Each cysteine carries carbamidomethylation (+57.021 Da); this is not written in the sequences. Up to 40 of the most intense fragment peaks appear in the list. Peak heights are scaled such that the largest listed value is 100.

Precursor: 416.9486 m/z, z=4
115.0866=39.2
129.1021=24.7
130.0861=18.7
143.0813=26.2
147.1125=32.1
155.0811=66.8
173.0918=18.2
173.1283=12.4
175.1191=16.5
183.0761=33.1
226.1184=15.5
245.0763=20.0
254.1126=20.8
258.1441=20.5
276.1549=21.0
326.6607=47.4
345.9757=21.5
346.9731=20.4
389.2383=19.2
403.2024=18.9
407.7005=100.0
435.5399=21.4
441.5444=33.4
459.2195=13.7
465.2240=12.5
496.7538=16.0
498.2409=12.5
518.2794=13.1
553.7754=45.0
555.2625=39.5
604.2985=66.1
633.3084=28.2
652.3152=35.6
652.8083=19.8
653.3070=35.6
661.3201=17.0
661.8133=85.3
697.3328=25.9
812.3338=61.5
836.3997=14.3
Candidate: EAAAN[Deamidated]TNRPSPGGHER (prob. 0.40); or another sequence or form (prob. 0.60)
Observed mass: 1663.765 Da
Labelled peaks: 115.0866 = int. AA-CO; 143.0813 = int. AA; 155.0811 = int. PG; 173.0918 = a2; 175.1191 = y1; 183.0761 = b2-H2O; 254.1126 = b3-H2O; 326.6607 = y6++; 403.2024 = y11+++; 441.5444 = y12+++; 465.2240 = y13+++; 496.7538 = y9++; 498.2409 = y4; 553.7754 = y10++; 555.2625 = y5; 604.2985 = y11++; 652.3152 = y6; 652.8083 = y12-H2O++; 661.8133 = y12++; 697.3328 = y13++; 836.3997 = y8

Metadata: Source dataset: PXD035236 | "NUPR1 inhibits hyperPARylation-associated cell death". organism=Homo sapiens. Sample conditions: strain: MiaPaCa-2; material: cell lysate immunoprecipitate; genotype: GFP-NUPR1 overexpression; treatment: control (complete DMEM); time: 24 h; extract: anti-GFP immunoprecipitation (GFP-Trap). Proteins were proteolysed with trypsin. Acquired on Q Exactive Plus with HCD.